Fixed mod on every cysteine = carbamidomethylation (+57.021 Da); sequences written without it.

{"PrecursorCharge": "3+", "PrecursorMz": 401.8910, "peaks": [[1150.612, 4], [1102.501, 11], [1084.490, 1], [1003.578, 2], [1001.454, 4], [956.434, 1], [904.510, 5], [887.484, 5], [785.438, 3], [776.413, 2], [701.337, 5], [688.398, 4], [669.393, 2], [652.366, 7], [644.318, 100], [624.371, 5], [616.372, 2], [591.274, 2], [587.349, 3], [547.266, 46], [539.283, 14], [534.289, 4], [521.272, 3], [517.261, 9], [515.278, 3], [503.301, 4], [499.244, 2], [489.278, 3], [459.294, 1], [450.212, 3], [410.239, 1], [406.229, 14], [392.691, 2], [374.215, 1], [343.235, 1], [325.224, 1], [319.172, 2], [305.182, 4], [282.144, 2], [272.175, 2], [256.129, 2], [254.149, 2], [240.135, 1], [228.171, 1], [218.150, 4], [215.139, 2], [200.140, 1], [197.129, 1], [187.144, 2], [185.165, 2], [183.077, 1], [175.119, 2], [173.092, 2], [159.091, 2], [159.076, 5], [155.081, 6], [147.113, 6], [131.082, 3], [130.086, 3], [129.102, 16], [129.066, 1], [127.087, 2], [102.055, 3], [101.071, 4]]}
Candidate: EAVKEIQTSAK (prob. 99%)
Modifications: none; Elemental formula: C51H90N14O19; Precursor mass error: +0.4 ppm; Bond coverage: 8 of 10; Neutral mass: 1202.651 Da
Marked peaks:
  147.113 y(1)
  218.150 y(2)
  305.182 y(3)
  406.229 y(4)
  534.289 y(5)
  776.413 y(7)
  904.510 y(8)
  1003.578 y(9)
  129.102 y(1)-18
  130.086 y(1)-17
  200.140 y(2)-18
  517.261 y(5)-17
  887.484 y(8)-17
  183.077 b(2)-18
  282.144 b(3)-18
  410.239 b(4)-18
  539.283 b(5)-18
  652.366 b(6)-18
  102.055 a(1)
  173.092 a(2)
  101.071 immonium Q

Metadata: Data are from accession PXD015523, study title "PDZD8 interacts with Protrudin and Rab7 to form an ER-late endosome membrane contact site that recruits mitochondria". Sample source (organism): Homo sapiens. The study identifies interaction partners of the ER protein PDZD8 and of Protrudin (ZFYVE27) to characterise an ER–late endosome membrane contact site. Endogenous proteins were immunoprecipitated from crosslinked HCT116 cells with anti-PDZD8 or anti-Protrudin antibodies, or without antibody as control, in three biological replicates each, and analysed by label-free mass spectrometry. Recorded for this sample: strain: HCT116; material: cells; treatment: DSP crosslinking; extract: immunoprecipitation, on-bead tryptic digest. Proteolysis was carried out with trypsin. The instrument in this experiment was Q Exactive Plus. Fragments with a clear isotope pattern were recalculated as singly charged ions.